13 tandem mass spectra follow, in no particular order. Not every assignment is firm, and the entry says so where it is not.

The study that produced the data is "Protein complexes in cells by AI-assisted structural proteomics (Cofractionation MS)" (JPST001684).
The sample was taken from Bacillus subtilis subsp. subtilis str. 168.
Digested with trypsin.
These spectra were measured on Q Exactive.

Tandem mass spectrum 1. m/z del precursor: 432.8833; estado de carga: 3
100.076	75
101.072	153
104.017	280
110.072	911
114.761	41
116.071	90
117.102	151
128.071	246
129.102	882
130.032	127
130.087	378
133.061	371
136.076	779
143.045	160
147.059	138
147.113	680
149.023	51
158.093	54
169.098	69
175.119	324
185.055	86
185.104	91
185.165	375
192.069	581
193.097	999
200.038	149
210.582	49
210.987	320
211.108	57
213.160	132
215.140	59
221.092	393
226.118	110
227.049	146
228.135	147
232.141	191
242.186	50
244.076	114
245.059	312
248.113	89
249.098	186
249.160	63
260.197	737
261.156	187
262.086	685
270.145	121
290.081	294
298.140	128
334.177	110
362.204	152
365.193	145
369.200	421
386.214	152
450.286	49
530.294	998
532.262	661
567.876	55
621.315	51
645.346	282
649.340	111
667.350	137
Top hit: DC[+71.0371]IVQHPATNK (0.90)
Assignments:
mz,ion
101.072,imm Q
110.072,imm H
129.102,y1-18
130.087,y1-17
147.113,y1
261.156,y2
262.086,a2
270.145,int. PAT
290.081,b2
334.177,y6^2
362.204,y3
365.193,int. VQH
530.294,y5
649.340,y6-18
667.350,y6

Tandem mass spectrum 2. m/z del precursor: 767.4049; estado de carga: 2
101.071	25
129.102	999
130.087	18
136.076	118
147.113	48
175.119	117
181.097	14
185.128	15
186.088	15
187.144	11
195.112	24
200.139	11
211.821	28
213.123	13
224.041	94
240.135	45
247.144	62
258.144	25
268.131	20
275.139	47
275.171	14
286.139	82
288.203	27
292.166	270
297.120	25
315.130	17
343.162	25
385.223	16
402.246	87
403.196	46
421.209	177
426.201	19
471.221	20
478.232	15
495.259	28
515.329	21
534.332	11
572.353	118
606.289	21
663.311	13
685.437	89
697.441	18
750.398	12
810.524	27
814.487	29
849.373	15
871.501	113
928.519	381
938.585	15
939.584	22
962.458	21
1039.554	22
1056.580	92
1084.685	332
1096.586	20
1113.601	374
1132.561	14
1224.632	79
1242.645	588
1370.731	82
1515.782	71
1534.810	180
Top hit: YKEGQGGELGINIR (0.99)
Assignments:
mz,ion
101.071,imm Q
136.076,imm Y
175.119,y1
186.088,int. GQ
240.135,int. KE-18
258.144,int. KE
275.139,b2-17
288.203,y2
292.166,b2
297.120,int. EGQ-18
315.130,int. EGQ
385.223,y3-17
402.246,y3
403.196,b3-18
421.209,b3
478.232,b4
515.329,y4
572.353,y5
606.289,b5
663.311,b6
685.437,y6
849.373,b8
871.501,y8
928.519,y9
962.458,b9
1039.554,y10-17
1056.580,y10
1113.601,y11
1132.561,b11
1224.632,y12-18
1242.645,y12
1370.731,y13

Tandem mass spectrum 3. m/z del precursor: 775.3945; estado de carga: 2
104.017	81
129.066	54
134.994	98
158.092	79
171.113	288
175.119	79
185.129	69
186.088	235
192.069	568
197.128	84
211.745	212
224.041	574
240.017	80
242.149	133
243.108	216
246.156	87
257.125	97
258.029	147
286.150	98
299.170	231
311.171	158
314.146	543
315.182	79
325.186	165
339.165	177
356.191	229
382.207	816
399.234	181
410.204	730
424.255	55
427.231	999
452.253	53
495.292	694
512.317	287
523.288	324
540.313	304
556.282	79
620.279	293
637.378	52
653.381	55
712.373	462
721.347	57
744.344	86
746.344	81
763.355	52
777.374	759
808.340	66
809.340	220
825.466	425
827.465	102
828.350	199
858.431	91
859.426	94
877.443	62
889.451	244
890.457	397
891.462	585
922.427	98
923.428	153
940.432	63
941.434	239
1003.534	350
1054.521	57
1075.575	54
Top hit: ANIAENVKM(ox)GM(ox)IAR (0.90)
Assignments:
mz,ion
158.092,a2
175.119,y1
186.088,b2
246.156,y2
299.170,b3

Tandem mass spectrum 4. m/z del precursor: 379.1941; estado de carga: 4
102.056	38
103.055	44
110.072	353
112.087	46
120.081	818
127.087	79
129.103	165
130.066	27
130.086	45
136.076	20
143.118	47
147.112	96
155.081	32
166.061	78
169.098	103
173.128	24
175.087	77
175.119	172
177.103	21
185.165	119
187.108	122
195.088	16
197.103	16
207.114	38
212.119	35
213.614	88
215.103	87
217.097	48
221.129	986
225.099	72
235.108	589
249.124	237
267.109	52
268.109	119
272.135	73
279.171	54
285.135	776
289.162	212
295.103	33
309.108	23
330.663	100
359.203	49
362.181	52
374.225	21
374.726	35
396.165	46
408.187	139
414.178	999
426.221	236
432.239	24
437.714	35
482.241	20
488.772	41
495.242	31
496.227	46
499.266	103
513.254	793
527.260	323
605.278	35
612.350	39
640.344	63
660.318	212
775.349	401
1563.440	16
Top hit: FHELLVDFSHNR (0.99)
Assignments:
mz,ion
102.056,imm E
110.072,imm H
112.087,imm R-17
120.081,imm F
175.119,y1
187.108,int. VD-28
197.103,int. SH-28
207.114,int. FS-28
213.614,y3^2
215.103,int. VD
217.097,int. FS-18
225.099,int. SH
235.108,int. FS
267.109,int. HE
272.135,y2-17
285.135,b2
289.162,y2
330.663,y5^2
396.165,b3-18
414.178,b3
426.221,y3
437.714,y7^2
495.242,y4-18
496.227,y4-17
499.266,a4
513.254,y4
527.260,b4
612.350,a5
640.344,b5
660.318,y5
775.349,y6

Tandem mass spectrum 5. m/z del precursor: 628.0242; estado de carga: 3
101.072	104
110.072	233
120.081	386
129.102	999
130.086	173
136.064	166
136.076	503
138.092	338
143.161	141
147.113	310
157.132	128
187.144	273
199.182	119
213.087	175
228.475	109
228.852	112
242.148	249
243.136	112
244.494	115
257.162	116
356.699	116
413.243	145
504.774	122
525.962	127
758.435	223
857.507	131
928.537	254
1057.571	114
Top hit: KRPGVC[+71.0371]LEAVLQLEQK (0.90)
Assignments:
mz,ion
101.072,imm Q
129.102,y1-18
130.086,y1-17
138.092,y2^2
147.113,y1
257.162,y2-18
356.699,b6^2
413.243,b7^2
504.774,b9-17^2
758.435,y6
857.507,y7
928.537,y8
1057.571,y9

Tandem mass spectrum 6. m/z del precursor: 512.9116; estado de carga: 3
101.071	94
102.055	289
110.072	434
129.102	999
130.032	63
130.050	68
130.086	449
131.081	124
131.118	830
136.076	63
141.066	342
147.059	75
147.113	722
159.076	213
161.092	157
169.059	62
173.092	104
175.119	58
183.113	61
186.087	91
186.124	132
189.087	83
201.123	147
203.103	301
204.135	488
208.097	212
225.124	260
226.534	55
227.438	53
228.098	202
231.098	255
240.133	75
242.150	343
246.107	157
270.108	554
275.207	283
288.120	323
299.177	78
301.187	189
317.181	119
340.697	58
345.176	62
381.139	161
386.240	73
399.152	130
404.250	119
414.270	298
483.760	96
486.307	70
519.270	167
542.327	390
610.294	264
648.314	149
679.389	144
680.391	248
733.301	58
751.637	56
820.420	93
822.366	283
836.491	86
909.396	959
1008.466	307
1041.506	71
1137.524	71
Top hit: LQGTEVSC[+71.0371]EDEKK (0.90)
Assignments:
mz,ion
101.071,imm Q
102.055,imm E
129.102,y1-18
130.086,y1-17
147.113,y1
225.124,b2-17
242.150,b2
270.108,int. GTE-18
275.207,y2
288.120,int. GTE
299.177,b3
386.240,y3-18
404.250,y3
519.270,y4
648.314,y5
822.366,y6
909.396,y7
1008.466,y8
1137.524,y9

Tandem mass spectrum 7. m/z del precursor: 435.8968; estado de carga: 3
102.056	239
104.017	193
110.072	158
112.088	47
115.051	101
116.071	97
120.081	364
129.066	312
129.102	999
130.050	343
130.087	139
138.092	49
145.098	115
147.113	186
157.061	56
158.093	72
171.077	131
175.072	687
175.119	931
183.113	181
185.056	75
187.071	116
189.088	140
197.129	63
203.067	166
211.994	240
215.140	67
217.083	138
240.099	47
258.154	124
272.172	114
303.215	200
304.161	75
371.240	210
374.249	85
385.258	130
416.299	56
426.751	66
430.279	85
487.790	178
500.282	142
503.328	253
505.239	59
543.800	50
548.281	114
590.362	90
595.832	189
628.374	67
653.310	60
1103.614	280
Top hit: DSEDRLSSLKR (0.99)
Assignments:
mz,ion
102.056,imm E
112.088,imm R-17
158.093,y1-17
175.072,a2
175.119,y1
185.056,b2-18
203.067,b2
303.215,y2
416.299,y3
430.279,y7^2
487.790,y8^2
503.328,y4
543.800,y9-17^2
590.362,y5
595.832,y10^2
1103.614,y9

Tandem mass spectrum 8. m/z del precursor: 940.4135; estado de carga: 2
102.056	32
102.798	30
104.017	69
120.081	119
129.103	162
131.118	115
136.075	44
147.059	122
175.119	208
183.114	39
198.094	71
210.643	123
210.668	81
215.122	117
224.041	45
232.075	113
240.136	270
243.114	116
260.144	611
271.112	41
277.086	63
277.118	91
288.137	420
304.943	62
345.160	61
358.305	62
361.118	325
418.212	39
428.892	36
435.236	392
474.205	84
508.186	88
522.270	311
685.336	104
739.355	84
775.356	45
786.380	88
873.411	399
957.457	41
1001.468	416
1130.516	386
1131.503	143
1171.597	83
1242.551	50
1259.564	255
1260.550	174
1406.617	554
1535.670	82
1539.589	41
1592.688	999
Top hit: LC[+71.0371]GEFEEQSTYSPYR (0.45) / IC[+71.0371]GEFEEQSTYSPYR (0.45)
Assignments (top candidate):
mz,ion
102.056,imm E
120.081,imm F
136.075,imm Y
175.119,y1
232.075,int. C[+71.0371]G
260.144,a2
277.118,int. EF
288.137,b2
345.160,b3
361.118,int. C[+71.0371]GE
418.212,y3-17
435.236,y3
474.205,b4
508.186,int. C[+71.0371]GEF
522.270,y4
685.336,y5
786.380,y6
873.411,y7
1001.468,y8
1130.516,y9
1259.564,y10
1406.617,y11
1535.670,y12
1592.688,y13

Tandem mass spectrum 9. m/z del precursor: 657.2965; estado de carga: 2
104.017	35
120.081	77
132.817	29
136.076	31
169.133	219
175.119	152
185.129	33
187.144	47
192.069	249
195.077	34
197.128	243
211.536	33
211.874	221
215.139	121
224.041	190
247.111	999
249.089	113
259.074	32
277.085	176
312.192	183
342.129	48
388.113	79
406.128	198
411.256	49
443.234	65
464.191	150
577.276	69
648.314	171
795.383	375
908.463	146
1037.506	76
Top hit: M[+15.9949]EEIFAIC[+71.0371]DR (0.90)
Assignments:
mz,ion
120.081,imm F
175.119,y1
249.089,a2
259.074,b2-18
277.085,b2
342.129,b3-64
388.113,b3-18
406.128,b3
464.191,y3
577.276,y4
648.314,y5
795.383,y6
908.463,y7
1037.506,y8

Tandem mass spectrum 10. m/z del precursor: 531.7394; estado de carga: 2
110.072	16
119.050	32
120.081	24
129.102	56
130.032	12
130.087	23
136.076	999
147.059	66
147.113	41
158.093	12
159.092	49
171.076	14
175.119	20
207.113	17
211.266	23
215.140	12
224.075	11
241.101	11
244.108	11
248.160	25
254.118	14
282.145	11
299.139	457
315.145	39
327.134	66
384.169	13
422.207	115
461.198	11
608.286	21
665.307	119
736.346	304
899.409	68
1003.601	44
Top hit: YYAGWC[+71.0371]TK (0.90)
Assignments:
mz,ion
129.102,y1-18
130.087,y1-17
136.076,imm Y
147.113,y1
159.092,imm W
244.108,int. GW
248.160,y2
299.139,a2
315.145,int. AGW
327.134,b2
422.207,y3
608.286,y4
665.307,y5
736.346,y6
899.409,y7

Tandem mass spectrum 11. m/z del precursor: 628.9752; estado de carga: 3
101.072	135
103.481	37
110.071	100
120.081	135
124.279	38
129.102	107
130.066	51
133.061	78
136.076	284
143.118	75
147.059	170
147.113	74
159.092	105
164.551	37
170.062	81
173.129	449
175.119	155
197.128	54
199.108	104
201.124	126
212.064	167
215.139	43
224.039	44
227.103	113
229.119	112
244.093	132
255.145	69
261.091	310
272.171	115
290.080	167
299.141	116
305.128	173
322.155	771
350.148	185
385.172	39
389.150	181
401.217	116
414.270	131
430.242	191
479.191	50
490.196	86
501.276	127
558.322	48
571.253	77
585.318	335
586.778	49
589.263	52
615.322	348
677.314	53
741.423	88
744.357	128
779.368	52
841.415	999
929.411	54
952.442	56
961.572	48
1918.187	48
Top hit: SLC[+71.0371]DVVLDQPENASAPR (0.90)
Assignments:
mz,ion
101.072,imm Q
173.129,a2
175.119,y1
201.124,b2
255.145,y2-17
272.171,y2
389.150,int. C[+71.0371]DV
430.242,y4
490.196,b4
501.276,y5
571.253,b5-18
589.263,b5
615.322,y6
744.357,y7
841.415,y8
952.442,y9-17

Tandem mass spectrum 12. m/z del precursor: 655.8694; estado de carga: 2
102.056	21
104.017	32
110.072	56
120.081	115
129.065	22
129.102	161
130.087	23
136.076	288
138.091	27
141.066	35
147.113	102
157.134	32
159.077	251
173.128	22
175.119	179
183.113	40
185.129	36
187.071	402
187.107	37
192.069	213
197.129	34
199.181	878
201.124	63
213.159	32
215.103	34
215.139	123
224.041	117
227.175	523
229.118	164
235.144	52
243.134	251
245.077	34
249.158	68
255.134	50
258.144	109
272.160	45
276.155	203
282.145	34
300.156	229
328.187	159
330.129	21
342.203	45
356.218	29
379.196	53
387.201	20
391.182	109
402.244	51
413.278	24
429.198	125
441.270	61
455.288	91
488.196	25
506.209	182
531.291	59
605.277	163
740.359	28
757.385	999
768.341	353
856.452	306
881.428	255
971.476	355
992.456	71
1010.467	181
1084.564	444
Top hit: LIIDVPEENLR (0.99)
Assignments:
mz,ion
102.056,imm E
175.119,y1
187.107,int. DV-28
197.129,int. VP
199.181,a2
201.124,int. ID-28
215.103,int. DV
227.175,b2
229.118,int. ID
328.187,int. IDV
342.203,int. IID
379.196,y6^2
402.244,y3
441.270,int. IIDV
455.288,b4
531.291,y4
740.359,y6-17
757.385,y6
856.452,y7
971.476,y8
1084.564,y9

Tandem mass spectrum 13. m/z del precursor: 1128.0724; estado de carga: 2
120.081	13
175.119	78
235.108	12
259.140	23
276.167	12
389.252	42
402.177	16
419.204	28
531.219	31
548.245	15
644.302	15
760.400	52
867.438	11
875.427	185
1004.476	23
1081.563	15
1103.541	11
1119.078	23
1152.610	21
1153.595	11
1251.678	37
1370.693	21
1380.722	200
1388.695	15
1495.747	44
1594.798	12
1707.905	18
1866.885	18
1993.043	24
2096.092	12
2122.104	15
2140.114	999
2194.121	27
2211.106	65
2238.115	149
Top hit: DFRELVDEVATLMAFEITR (0.99)
Assignments:
mz,ion
120.081,imm F
175.119,y1
235.108,a2
259.140,y2-17
276.167,y2
389.252,y3
402.177,b3-17
419.204,b3
531.219,b4-17
548.245,b4
644.302,b5-17
760.400,b6
867.438,y7
875.427,b7
1004.476,b8
1081.563,y9
1103.541,b9
1119.078,prec-18^2
1152.610,y10
1251.678,y11
1370.693,b12-18
1380.722,y12
1388.695,b12
1495.747,y13
1707.905,y15
1866.885,b16
1993.043,y17
2122.104,y18-18
2140.114,y18